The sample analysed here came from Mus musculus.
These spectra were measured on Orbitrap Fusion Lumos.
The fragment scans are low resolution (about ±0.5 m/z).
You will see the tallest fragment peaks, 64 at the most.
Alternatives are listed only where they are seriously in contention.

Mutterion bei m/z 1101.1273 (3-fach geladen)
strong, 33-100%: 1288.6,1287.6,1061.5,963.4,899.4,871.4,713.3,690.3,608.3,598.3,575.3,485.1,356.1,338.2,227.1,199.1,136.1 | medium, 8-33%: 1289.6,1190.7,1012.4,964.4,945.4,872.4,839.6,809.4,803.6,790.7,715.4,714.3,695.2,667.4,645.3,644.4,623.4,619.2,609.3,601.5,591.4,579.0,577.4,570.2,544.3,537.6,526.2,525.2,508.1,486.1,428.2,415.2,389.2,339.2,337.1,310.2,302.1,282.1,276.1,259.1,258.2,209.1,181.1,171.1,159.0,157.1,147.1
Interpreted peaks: no ion series assigned
Rank 1: no confident match
Precursor neutral mass: 3300.360 Da